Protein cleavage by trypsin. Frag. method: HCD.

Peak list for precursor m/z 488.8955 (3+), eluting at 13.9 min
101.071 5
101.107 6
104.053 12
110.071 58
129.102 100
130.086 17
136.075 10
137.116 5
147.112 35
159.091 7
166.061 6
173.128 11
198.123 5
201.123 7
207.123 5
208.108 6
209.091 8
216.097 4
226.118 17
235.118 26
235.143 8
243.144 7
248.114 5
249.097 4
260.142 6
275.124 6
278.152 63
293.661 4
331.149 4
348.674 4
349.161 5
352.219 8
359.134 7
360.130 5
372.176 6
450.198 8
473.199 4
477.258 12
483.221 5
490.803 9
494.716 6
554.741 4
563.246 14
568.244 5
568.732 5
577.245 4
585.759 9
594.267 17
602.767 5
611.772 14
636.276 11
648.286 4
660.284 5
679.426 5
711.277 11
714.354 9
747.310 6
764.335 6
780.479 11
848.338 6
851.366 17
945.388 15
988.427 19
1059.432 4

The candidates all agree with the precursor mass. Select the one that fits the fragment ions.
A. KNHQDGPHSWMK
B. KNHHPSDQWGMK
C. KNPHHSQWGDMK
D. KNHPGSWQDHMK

C fits best. Count of matched b and y ions: 5 for A, 7 for B, 13 for C and 9 for D.

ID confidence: near certain, 99%
Assignments: y1 at 147.112 | y2 at 278.152 | y4 at 450.198 | y5 at 636.276 | y6 at 764.335 | y7 at 851.366 | y8 at 988.427 | y8++ at 494.716 | y9++ at 563.246 | y10++ at 611.772 | b2 at 243.144 | b4 at 477.258 | b10++ at 594.267 | y1-H2O at 129.102 | y1-NH3 at 130.086 | y2-H2O at 260.142 | y6-NH3 at 747.310 | y10-H2O++ at 602.767 | y11-NH3++ at 660.284 | b2-NH3 at 226.118 | b10-NH3++ at 585.759 | a1 at 101.107 | p-NH3+++ at 483.221 | int(PH-CO) at 207.123 | int(SQ) at 216.097 | int(PH) at 235.118 | int(HH) at 275.124 | int(NPH) at 349.161 | int(WGD) at 359.134 | int(PHH) at 372.176 | immonium Q at 101.071 | immonium M at 104.053 | immonium H at 110.071 | immonium W at 159.091